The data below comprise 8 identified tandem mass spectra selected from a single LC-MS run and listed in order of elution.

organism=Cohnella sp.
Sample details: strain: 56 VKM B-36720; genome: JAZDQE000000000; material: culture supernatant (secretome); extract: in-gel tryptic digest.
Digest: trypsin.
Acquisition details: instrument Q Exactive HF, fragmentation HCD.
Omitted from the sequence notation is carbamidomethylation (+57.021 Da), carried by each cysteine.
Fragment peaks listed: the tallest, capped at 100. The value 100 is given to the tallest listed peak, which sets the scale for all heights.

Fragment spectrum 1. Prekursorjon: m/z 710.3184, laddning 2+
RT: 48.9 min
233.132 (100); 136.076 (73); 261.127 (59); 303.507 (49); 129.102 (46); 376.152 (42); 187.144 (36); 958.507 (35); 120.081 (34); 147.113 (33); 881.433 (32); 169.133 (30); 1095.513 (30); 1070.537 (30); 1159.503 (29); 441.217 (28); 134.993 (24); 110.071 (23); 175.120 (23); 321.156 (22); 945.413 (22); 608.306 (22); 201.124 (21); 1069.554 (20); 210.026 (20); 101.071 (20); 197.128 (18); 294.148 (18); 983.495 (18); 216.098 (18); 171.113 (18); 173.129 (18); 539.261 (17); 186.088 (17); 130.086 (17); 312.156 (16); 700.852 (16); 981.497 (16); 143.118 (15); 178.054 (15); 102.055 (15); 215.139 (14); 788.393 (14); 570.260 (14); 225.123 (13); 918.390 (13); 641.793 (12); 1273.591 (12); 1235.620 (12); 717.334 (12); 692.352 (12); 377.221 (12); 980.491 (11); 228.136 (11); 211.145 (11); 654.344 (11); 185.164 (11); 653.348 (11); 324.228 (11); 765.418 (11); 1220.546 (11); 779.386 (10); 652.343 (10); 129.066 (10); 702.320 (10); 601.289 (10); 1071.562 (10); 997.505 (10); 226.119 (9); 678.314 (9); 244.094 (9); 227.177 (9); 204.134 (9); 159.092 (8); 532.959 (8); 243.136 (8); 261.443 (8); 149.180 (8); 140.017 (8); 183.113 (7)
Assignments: 102.055 (Imm-E), 120.081 (Imm-F), 129.102 (y1-18), 130.086 (y1-17), 147.113 (y1), 197.128 (b2-64), 233.132 (a2), 261.127 (b2), 294.148 (y2), 312.156 (b3-64), 376.152 (b3), 377.221 (y3-64), 441.217 (y3), 570.260 (y4), 678.314 (parent-64^2), 717.334 (y5), 945.413 (y7), 1095.513 (y9-64), 1159.503 (y9)
Interpretation: M(+15.99)LDVNNFEFM(+15.99)K [near certain, 99%]
Explained intensity: 35%
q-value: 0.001

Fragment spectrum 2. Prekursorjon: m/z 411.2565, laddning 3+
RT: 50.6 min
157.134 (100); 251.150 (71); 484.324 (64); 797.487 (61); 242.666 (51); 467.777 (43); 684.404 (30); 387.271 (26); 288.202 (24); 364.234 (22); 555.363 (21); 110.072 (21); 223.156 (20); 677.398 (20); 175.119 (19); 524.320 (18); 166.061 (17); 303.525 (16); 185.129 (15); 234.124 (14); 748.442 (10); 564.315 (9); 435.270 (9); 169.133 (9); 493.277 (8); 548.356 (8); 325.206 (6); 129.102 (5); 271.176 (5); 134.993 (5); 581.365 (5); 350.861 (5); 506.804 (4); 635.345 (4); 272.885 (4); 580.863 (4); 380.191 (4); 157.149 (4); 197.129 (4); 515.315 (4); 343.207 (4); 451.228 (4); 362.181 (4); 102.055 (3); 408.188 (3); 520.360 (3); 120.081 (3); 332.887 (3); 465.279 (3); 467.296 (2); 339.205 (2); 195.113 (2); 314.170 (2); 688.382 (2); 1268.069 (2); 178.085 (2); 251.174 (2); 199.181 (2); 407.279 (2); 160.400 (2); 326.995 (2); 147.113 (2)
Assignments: 102.055 (Imm-E), 110.072 (Imm-H), 157.134 (a2), 169.133 (int(PV-28)), 175.119 (y1), 185.129 (b2), 197.129 (int(PV)), 223.156 (int(LH-28)), 242.666 (y4^2), 251.150 (int(LH)), 271.176 (y2-17), 288.202 (y2), 314.170 (int(LEA)), 339.205 (b6^2), 362.181 (int(HLE-18)), 364.234 (int(ILH)), 380.191 (int(HLE)), 387.271 (y3), 407.279 (a4), 435.270 (b4), 451.228 (int(HLEA)), 467.296 (y4-17), 467.777 (y8^2), 484.324 (y4), 493.277 (int(LHLE)), 515.315 (y9-18^2), 520.360 (a5), 524.320 (y9^2), 548.356 (b5), 555.363 (y5), 580.863 (y10^2), 581.365 (y10^2 iso1), 677.398 (b6), 684.404 (y6), 748.442 (b7), 797.487 (y7)
Interpretation: AILHLEAPVLR [near certain, 99%]
Explained intensity: 85%
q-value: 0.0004

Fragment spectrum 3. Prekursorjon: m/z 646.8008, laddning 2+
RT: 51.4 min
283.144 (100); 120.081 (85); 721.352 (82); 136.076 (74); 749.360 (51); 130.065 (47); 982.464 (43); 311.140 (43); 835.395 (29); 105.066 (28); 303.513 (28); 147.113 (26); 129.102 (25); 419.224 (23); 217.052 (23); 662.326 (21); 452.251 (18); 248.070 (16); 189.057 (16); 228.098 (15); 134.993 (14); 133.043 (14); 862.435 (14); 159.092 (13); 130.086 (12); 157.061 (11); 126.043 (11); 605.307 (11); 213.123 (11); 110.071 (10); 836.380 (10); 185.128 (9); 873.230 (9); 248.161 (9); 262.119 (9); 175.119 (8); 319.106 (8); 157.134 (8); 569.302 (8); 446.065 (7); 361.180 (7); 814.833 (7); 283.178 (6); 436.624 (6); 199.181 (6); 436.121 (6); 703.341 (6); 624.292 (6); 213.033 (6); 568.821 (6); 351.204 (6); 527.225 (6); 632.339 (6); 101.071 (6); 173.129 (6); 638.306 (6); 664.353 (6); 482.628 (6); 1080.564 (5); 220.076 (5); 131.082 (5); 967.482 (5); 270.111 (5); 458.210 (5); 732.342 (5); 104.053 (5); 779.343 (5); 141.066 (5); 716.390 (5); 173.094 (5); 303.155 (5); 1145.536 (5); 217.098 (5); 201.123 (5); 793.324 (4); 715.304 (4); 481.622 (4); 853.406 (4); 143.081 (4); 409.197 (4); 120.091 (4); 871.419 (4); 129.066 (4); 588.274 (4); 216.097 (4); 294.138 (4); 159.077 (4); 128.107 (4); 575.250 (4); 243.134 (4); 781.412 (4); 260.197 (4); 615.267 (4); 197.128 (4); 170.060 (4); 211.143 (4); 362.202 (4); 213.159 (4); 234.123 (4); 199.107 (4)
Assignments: 120.081 (Imm-F), 129.102 (y1-18), 130.086 (y1-17), 131.082 (int(TG-28)), 136.076 (Imm-Y), 141.066 (int(TG-18)), 147.113 (y1), 159.077 (int(TG)), 234.123 (int(FN-28)), 262.119 (int(FN)), 270.111 (int(PGD)), 283.144 (a2), 311.140 (b2), 351.204 (y3), 361.180 (y7^2), 409.197 (y8-18^2), 452.251 (y4), 458.210 (b3), 575.250 (int(PGDTGF)), 703.341 (y7-18), 721.352 (y7), 835.395 (y8), 982.464 (y9), 1145.536 (y10)
Interpretation: FYFNPGDTGFK [near certain, 99%]
Explained intensity: 47%
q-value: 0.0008

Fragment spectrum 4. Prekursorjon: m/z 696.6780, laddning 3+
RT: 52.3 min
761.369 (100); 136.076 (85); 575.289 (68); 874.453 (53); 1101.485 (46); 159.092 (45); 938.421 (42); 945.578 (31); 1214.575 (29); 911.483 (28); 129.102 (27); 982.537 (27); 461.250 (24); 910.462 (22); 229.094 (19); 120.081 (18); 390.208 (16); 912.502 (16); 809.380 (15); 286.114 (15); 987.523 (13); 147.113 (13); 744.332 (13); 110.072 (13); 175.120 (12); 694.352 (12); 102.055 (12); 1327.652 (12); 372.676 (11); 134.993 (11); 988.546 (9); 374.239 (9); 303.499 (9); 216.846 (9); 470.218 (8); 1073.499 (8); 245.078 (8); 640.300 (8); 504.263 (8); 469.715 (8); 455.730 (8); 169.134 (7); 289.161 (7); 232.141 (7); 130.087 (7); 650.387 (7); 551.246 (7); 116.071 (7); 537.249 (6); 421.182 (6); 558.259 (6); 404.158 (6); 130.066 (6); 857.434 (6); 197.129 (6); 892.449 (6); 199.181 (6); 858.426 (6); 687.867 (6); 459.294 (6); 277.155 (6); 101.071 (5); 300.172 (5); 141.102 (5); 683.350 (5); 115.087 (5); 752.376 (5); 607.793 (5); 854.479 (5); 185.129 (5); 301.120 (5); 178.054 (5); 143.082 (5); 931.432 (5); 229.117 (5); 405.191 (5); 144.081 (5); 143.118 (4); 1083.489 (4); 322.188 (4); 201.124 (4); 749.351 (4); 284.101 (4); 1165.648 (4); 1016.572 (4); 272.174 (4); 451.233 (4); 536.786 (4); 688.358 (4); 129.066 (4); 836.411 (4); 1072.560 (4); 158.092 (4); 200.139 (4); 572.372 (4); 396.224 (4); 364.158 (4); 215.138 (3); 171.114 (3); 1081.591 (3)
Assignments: 102.055 (Imm-E), 110.072 (Imm-H), 136.076 (Imm-Y), 158.092 (y1-17), 159.092 (Imm-W), 175.120 (y1), 185.129 (b2), 245.078 (int(DE)), 272.174 (int(LW-28)), 277.155 (int(YL)), 289.161 (y2), 300.172 (int(LW)), 322.188 (b3), 372.676 (y6-17^2), 390.208 (y3), 405.191 (b8^2), 451.233 (b4), 461.250 (y4), 469.715 (b9^2), 470.218 (b9^2 iso1), 551.246 (b10^2), 558.259 (y5-17), 575.289 (y5), 607.793 (b11^2), 694.352 (b7), 761.369 (y6), 809.380 (b8), 857.434 (y7-17), 874.453 (y7), 938.421 (b9), 1101.485 (b10), 1214.575 (b11), 1327.652 (b12)
Interpretation: ALHESGVDEYLLWNATNR [near certain, 99%]
Explained intensity: 56%
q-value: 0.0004

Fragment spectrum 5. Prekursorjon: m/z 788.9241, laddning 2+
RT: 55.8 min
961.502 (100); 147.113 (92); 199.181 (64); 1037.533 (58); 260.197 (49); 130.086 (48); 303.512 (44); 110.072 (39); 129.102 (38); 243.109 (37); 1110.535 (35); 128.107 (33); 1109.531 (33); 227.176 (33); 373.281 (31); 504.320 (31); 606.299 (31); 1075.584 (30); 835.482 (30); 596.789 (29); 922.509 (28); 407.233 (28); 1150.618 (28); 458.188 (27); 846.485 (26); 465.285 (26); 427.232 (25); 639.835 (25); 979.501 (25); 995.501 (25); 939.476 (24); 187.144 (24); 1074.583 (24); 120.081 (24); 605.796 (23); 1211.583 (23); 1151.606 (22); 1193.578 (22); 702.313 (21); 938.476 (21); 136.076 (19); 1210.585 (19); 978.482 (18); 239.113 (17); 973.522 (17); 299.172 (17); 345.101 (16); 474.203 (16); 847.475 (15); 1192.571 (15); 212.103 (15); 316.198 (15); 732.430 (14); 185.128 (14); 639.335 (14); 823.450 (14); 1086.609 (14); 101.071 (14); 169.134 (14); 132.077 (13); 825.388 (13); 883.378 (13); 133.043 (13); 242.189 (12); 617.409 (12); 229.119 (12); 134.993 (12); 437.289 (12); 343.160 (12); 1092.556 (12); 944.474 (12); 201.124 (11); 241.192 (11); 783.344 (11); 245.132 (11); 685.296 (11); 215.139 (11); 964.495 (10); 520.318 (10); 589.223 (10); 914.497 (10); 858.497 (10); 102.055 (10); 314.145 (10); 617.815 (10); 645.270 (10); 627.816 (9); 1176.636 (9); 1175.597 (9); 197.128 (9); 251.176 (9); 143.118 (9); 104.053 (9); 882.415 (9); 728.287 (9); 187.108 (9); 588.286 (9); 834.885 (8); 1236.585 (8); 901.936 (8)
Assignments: 101.071 (Imm-Q), 104.053 (Imm-M), 120.081 (Imm-F), 129.102 (y1-18), 130.086 (y1-17), 147.113 (y1), 185.128 (b2), 242.189 (y2-18), 260.197 (y2), 299.172 (b3), 314.145 (int(ANQ)), 407.233 (y3), 427.232 (b4), 520.318 (y4), 835.482 (y7), 922.509 (y8), 1037.533 (y9), 1150.618 (y10)
Interpretation: LANQLDSPFAIM(+15.99)IK [near certain, 99%]
Explained intensity: 25%
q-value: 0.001

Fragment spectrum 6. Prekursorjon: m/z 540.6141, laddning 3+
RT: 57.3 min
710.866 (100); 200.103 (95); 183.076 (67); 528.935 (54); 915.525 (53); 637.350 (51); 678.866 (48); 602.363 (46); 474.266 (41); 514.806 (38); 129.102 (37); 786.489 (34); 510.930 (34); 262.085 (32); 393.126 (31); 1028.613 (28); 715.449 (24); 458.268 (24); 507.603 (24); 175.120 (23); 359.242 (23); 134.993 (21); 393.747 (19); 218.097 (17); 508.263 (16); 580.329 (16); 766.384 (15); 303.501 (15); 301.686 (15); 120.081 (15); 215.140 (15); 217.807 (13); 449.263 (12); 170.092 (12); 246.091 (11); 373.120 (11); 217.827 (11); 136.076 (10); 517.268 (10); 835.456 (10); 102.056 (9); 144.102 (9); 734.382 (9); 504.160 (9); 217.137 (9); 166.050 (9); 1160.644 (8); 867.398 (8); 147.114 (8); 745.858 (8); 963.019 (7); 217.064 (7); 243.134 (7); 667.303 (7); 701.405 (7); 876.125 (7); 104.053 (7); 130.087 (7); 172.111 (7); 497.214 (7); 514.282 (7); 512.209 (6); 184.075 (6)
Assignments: 102.056 (Imm-E), 104.053 (Imm-M), 172.111 (a2), 175.120 (y1), 183.076 (b2-17), 200.103 (b2), 215.140 (int(IE-28)), 218.097 (int(NM-28)), 243.134 (int(IE)), 246.091 (int(NM)), 262.085 (int(M(+15.99)N)), 301.686 (y5^2), 359.242 (y3), 393.126 (int(M(+15.99)NM)), 393.747 (y7^2), 449.263 (y8-18^2), 458.268 (y8^2), 474.266 (y4), 514.806 (y9^2), 580.329 (y10^2), 602.363 (y5), 637.350 (y11^2), 678.866 (y12-64^2), 710.866 (y12^2), 715.449 (y6), 766.384 (y13-17^2), 786.489 (y7), 915.525 (y8), 1028.613 (y9)
Interpretation: AQM(+15.99)NMIEAIKDALR [near certain, 98%]
Explained intensity: 68%
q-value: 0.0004

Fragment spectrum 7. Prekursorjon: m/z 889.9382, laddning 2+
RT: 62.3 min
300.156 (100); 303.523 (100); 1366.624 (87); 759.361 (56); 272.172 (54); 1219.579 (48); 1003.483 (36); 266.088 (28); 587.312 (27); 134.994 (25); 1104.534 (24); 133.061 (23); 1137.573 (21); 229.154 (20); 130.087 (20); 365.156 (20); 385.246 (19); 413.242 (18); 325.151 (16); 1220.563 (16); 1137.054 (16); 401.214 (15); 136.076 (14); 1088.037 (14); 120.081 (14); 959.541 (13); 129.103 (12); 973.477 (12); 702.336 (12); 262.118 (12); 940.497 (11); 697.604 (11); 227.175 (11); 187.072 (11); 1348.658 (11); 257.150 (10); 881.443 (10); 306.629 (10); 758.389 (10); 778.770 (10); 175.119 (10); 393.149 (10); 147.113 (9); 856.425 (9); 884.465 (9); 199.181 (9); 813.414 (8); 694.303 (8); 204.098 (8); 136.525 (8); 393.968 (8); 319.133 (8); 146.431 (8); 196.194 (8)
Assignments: 120.081 (Imm-F), 175.119 (y1), 187.072 (b2), 199.181 (int(LI-28)), 227.175 (int(LI)), 272.172 (y2), 300.156 (b3), 385.246 (a4), 401.214 (y3), 413.242 (b4), 587.312 (y5), 702.336 (y6), 759.361 (y7), 1003.483 (y9), 1104.534 (y10), 1219.579 (y11), 1366.624 (y12)
Interpretation: ADLIFDTLMGDSVEPR [near certain, 99%]
Explained intensity: 49%
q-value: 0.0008

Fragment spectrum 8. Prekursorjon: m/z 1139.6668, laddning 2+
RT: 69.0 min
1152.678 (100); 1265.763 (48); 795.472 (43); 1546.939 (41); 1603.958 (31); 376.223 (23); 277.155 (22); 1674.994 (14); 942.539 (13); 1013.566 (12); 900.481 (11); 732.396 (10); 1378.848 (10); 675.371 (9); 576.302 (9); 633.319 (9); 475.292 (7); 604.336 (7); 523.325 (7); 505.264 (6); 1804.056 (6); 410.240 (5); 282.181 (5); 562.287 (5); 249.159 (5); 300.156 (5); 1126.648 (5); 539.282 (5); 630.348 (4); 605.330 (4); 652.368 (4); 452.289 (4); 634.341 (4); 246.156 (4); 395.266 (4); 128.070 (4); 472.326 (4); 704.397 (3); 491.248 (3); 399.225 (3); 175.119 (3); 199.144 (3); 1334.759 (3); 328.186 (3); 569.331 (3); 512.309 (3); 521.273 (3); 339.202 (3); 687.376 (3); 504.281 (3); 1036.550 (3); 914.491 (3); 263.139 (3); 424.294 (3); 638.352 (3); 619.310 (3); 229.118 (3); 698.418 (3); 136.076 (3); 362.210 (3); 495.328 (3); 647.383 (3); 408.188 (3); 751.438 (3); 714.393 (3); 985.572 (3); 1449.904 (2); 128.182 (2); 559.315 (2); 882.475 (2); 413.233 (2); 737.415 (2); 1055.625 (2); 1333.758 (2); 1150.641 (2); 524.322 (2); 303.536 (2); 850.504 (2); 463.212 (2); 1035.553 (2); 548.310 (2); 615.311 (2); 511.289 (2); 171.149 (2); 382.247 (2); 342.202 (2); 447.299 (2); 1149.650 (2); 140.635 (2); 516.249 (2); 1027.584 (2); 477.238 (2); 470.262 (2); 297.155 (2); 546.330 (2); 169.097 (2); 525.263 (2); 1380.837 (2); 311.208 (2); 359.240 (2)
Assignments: 136.076 (Imm-Y), 169.097 (int(PA)), 171.149 (int(VV-28)), 175.119 (y1), 199.144 (int(VV)), 229.118 (int(VE)), 246.156 (y2), 249.159 (a2), 263.139 (int(YV)), 277.155 (b2), 282.181 (int(PAI)), 297.155 (int(AGPA)), 300.156 (int(VEA)), 328.186 (int(VVE)), 339.202 (int(GPAI)), 359.240 (y3), 362.210 (int(YVV)), 376.223 (b3), 395.266 (int(PAIL)), 399.225 (int(VVEA)), 447.299 (a4), 472.326 (y4), 475.292 (b4), 491.248 (int(YVVE)), 604.336 (b5), 675.371 (b6), 698.418 (y6), 704.397 (a7), 732.396 (b7), 795.472 (y7), 882.475 (b9-18), 900.481 (b9), 942.539 (y8), 985.572 (a10), 1013.566 (b10), 1055.625 (y9), 1126.648 (b11), 1152.678 (y10), 1265.763 (y11), 1378.848 (y12), 1546.939 (y14), 1603.958 (y15), 1674.994 (y16)
Interpretation: LYVVEAGPAILPIFPPELIAR [near certain, 99%]
Explained intensity: 73%
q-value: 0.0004